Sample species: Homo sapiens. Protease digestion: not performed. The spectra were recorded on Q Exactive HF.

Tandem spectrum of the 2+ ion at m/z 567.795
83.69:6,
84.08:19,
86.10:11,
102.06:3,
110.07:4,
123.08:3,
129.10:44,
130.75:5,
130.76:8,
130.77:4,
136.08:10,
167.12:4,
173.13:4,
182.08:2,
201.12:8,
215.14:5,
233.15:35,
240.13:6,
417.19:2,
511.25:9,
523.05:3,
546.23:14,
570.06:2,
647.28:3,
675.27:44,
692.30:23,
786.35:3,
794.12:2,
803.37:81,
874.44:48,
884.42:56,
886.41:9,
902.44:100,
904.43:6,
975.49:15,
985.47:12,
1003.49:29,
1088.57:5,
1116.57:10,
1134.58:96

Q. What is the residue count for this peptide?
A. It has 9 residues.

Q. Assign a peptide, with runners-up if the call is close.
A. REMEEKVTL, probability 99%

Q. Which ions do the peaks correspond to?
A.
| m/z | ion |
|---|---|
| 84.08 | imm K-NH3 |
| 86.10 | imm L/I |
| 102.06 | imm E |
| 173.13 | int(VT-CO) |
| 201.12 | int(VT) |
| 215.14 | y(2)-H2O |
| 233.15 | y(2) |
| 417.19 | b(3) |
| 546.23 | b(4) |
| 647.28 | a(5) |
| 675.27 | b(5) |
| 786.35 | b(6)-NH3 |
| 803.37 | b(6) |
| 874.44 | a(7) |
| 884.42 | b(7)-H2O |
| 902.44 | b(7) |
| 975.49 | a(8) |
| 985.47 | b(8)-H2O |
| 1003.49 | b(8) |
| 1134.58 | p |

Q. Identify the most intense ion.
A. The annotation at m/z 902.44 is b(7), which stands for the first 7 residues (REMEEKV), charge 1+.